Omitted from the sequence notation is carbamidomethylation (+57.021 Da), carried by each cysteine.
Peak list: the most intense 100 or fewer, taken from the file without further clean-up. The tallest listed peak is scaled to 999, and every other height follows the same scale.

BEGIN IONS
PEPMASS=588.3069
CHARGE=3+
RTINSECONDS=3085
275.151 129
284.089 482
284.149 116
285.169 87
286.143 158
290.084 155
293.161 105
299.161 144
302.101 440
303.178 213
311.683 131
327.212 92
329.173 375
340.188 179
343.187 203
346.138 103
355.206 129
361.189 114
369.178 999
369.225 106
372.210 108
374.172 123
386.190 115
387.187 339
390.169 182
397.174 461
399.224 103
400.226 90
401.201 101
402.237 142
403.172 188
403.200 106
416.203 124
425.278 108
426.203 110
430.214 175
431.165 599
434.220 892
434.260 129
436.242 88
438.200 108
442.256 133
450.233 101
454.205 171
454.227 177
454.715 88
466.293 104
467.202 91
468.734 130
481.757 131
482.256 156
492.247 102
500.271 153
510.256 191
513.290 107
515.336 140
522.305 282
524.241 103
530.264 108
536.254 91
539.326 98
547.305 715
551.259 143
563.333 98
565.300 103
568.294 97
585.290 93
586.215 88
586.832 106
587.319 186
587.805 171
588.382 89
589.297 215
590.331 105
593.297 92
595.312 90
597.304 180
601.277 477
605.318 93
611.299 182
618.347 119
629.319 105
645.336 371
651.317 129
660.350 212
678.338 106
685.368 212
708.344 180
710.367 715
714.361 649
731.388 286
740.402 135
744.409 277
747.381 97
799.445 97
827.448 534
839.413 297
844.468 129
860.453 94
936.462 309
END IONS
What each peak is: 303.178 y2 +QR; 434.220 y3 +M; 547.305 y4 +L; 710.367 y5 +Y; 839.413 y6 +E; 936.462 y7 +P; 468.734 y7 2+; 454.205 b4; 601.277 b5 +F; 714.361 b6 +I; 827.448 b7 +L; 285.169 y2-H2O; 799.445 a7; 340.188 internal LPE; 390.169 internal PEY; 536.254 internal YLMQ
Best match: SQTHFILPEYLMQR (99%)
Elemental formula: C80H123N21O22S; Monoisotopic mass: 1761.8872 Da; Matched intensity: 29%; Protein match: Pre-mRNA-splicing factor SYF1 (LOC123425030, F2DLP9); Position in protein: 779-792; Organism: Hordeum vulgare; Measured neutral mass: 1761.899 Da

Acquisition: The sample under study is from Hordeum vulgare. Sample conditions: strain: Morex. Proteolysis: trypsin. The mass spectrometer used for acquisition was maXis.